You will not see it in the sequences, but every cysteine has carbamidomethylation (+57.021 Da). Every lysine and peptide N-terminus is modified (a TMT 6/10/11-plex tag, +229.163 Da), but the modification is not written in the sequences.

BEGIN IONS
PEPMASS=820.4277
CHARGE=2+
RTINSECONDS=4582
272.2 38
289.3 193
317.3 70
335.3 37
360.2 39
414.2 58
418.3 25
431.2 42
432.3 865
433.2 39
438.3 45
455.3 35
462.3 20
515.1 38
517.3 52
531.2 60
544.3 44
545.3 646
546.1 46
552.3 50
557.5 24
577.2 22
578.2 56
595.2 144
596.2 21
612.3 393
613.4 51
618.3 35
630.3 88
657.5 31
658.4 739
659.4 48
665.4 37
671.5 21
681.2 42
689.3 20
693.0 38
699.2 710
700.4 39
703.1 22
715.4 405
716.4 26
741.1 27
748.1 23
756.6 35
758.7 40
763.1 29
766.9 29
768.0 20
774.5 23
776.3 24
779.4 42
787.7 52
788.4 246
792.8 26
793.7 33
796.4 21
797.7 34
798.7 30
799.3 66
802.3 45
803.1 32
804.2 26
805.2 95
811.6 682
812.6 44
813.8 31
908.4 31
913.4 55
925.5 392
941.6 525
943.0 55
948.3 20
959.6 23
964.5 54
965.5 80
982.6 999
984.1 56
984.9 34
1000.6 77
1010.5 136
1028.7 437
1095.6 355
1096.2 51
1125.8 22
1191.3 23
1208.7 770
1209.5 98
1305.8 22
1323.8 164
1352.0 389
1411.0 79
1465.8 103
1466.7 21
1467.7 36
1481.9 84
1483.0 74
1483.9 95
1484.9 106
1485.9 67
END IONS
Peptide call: SDLIGPESPPENR
Assignment confidence: 99%
Also possible: -
Modified residues: only the fixed ones
Theoretical neutral mass: 1638.8416 Da
Precursor error: -0.5 ppm
Share of listed intensity explained: 76%
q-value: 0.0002
Organism: Paratrimastix pyriformis
Measured neutral mass: 1638.841 Da
Order not fixed by the main ion series: P6-E7
Annotated peaks: y2-NH3 (272.2), y2 or a1 (289.3), b1 (317.3), b2-H2O (414.2), y3 (418.3), b2 (432.3), b2 isotope (433.2), a3 (517.3), b3 (545.3), b3 isotope (546.1), y5 (612.3), y5 isotope (613.4), a4 (630.3), b4 (658.4), b4 isotope (659.4), y6 (699.2), y6 isotope (700.4), b5 (715.4), b5 isotope (716.4), precursor-H2O^2+ (811.6), y8 (925.5), b7 (941.6), y9-H2O (964.5), y9-NH3 (965.5), y9 (982.6), b8-H2O (1010.5), b8 (1028.7), y10 (1095.6), b9 (1125.8), y11 (1208.7), y12 (1323.8), b11 (1352.0), b12 (1465.8), b12 isotope (1466.7)

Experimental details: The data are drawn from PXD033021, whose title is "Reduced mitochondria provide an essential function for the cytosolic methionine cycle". This one is from Paratrimastix pyriformis. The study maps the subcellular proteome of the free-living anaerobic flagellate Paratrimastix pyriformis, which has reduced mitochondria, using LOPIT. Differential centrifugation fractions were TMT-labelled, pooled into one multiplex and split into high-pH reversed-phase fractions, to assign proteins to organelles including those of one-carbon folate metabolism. Conditions of this sample: material: cells; tmt channels: differential centrifugation subcellular fractions (LOPIT). The proteins underwent trypsin digestion. Measured on Orbitrap Fusion (CID). Fragment tolerance: 0.5 m/z.